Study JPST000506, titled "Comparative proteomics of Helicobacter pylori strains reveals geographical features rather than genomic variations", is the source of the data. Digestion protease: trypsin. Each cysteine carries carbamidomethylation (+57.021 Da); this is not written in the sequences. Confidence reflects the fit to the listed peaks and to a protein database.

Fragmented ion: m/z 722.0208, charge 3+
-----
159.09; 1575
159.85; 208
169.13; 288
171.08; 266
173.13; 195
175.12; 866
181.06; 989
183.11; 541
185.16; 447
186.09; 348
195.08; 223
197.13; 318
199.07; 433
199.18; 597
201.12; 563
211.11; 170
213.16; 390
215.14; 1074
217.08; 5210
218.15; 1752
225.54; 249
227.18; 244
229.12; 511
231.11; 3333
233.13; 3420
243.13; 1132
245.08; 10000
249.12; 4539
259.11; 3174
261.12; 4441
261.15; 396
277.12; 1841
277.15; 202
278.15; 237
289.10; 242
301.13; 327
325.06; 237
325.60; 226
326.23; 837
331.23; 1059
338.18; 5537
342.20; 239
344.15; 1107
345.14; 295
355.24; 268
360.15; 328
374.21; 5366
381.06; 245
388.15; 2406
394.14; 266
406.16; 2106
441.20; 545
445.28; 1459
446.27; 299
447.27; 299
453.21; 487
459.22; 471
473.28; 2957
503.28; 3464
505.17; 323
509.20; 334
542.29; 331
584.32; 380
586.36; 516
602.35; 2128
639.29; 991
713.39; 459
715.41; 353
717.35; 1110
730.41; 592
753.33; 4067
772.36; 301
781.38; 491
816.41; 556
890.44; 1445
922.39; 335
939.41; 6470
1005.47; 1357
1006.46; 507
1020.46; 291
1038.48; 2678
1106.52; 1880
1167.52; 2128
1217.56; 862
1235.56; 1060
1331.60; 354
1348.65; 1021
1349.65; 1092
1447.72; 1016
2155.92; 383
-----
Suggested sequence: DEVPYLVLETDCQVGDIAK, 0.99
PTMs: only the fixed ones; Chemical formula: C94H150N22O34S; Error: +0.0 ppm; Share of listed intensity explained: 41%; Bond coverage: 14 of 18; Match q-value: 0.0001; Residues whose order the peaks leave open: D1-E2, Y5-L6, G15-D16, A18-K19
Ions assigned: 201.12: y2-17, 217.08: a2, 218.15: y2, 245.08: b2, 331.23: y3, 344.15: b3, 374.21: internal-PYL, 441.20: b4, 473.28: internal-VPYL, 503.28: y5, 505.17: internal-TDCQ, 586.36: internal-PYLVL, 602.35: y6, 713.39: y7-17, 715.41: internal-PYLVLE, 717.35: b6, 730.41: y7, 816.41: b7, 890.44: y8, 1005.47: y9, 1106.52: y10, 1217.56: y11-18, 1235.56: y11, 1331.60: y12-17, 1348.65: y12, 1349.65: y12 iso1, 1447.72: y13